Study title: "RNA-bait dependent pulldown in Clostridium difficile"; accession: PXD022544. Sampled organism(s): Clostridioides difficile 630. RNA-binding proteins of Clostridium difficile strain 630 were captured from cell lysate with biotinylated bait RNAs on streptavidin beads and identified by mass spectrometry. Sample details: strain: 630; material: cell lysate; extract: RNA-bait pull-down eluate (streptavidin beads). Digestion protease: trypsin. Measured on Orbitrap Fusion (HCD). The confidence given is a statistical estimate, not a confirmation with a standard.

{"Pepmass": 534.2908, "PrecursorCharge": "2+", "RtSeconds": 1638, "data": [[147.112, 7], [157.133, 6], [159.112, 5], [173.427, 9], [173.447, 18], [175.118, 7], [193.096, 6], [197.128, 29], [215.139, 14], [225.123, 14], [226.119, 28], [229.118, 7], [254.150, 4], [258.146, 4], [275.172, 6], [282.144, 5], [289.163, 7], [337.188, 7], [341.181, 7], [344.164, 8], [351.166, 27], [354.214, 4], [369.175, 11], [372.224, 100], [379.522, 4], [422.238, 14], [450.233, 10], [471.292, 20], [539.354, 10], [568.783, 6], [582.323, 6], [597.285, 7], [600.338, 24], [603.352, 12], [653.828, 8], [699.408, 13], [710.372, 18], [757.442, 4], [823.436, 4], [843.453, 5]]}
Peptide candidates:
  (pyro)-QIGSVEVPQK, 99%
Mods: cyclisation to pyroglutamate on the N-terminus | Calculated monoisotopic mass: 1066.5659 Da | Error: +1.1 ppm | Matched intensity: 70% | Backbone bonds with an ion: 8 of 9 | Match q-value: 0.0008 | Protein: Elongation factor 4 (lepA, Q182F4) | Location: 582-591 | Order not shown by the fragments: Q1-I2
Fragment matches: 147.112 -> y(1), 275.172 -> y(2), 372.224 -> y(3), 471.292 -> y(4), 600.338 -> y(5), 699.408 -> y(6), 843.453 -> y(8), 422.238 -> y(8)++, 225.123 -> b(2), 282.144 -> b(3), 369.175 -> b(4), 597.285 -> b(6), 258.146 -> y(2)-NH3, 354.214 -> y(3)-H2O, 582.323 -> y(5)-H2O, 351.166 -> b(4)-H2O, 450.233 -> b(5)-H2O, 197.128 -> a(2), 254.150 -> a(3), 341.181 -> a(4), 226.119 -> int PQ, 229.118 -> int VE